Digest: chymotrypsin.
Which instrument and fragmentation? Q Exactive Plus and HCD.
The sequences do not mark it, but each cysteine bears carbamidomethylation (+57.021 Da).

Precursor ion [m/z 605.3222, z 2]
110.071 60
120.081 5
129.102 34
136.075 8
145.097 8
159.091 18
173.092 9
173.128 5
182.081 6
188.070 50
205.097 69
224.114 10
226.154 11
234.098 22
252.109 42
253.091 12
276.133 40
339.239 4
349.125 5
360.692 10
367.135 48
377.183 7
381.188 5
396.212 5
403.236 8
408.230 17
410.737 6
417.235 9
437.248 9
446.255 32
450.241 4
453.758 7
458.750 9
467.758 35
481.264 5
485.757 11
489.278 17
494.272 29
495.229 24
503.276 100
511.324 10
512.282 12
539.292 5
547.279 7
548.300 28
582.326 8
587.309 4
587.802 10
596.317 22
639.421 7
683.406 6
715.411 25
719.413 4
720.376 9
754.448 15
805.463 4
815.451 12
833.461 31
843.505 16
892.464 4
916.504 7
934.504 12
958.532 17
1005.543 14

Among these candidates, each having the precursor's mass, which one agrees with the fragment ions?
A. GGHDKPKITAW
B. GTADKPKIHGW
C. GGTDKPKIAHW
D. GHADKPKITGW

Candidate A. Matches among the b and y ions: 18 for A, 3 for B, 4 for C and 3 for D.

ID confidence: 99%
Annotation: 110.07 immonium H | 145.10 int. TA-CO | 159.09 immonium W | 173.09 int. TA | 205.10 y1 | 224.11 a3 | 226.15 int. KP | 234.10 b3-H2O | 252.11 b3 | 253.09 int. HD | 276.13 y2 | 339.24 int. PKI | 349.13 b4-H2O | 360.69 b7²⁺ | 367.14 b4 | 377.18 y3 | 381.19 int. HDK | 408.23 b8-H2O²⁺ | 417.24 b8²⁺ | 458.75 b9-H2O²⁺ | 467.76 b9²⁺ | 494.27 b10-H2O²⁺ | 495.23 b5 | 503.28 b10²⁺ | 511.32 int. PKITA | 539.29 y9-H2O²⁺ | 548.30 y9²⁺ | 596.32 precursor-H2O²⁺ | 715.41 y6 | 720.38 b7 | 805.46 a8 | 815.45 b8-H2O | 833.46 b8 | 843.51 y7 | 916.50 b9-H2O | 934.50 b9 | 958.53 y8 | 1005.54 b10